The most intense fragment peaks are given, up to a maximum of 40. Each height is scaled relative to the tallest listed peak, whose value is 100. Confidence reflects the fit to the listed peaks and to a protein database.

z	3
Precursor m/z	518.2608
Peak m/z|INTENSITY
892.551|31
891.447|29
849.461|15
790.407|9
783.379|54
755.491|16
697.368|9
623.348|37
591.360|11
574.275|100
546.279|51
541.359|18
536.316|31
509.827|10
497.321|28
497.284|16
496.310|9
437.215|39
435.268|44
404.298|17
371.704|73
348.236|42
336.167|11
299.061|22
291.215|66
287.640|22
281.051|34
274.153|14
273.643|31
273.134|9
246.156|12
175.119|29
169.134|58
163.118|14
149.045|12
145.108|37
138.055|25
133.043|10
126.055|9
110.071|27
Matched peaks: 291.215 is y_1, 348.236 is y_2, 435.268 is y_3, 536.316 is y_4, 623.348 is y_5, 783.379 is y_6, 274.153 is b_1, 437.215 is b_2, 574.275 is b_3, 287.640 is b_3++, 336.167 is b_4++, 246.156 is a_1, 546.279 is a_3, 110.071 is H immonium, 133.043 is C(cam) immonium, 145.108 is tag ion
Likeliest peptide: (+144.10)-EYHPVC(+57.02)STSGK(+144.10) 99%
Modifications: an iTRAQ 4-plex tag on the N-terminus, carbamidomethylation on C6 and an iTRAQ 4-plex tag on K11; Molecular formula: C61[13C]6H105N17[15N]2O21S; Error: +0.7 ppm; Share of listed intensity explained: 53%; Observed mass: 1551.761 Da; Order taken from the database: none

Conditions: organism=Mus musculus. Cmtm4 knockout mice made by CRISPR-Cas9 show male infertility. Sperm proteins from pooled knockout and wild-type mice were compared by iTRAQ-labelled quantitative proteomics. The sample: material: sperm; itraq mix: Cmtm4 knockout and wild type. Protease: trypsin. Data acquired on Q Exactive.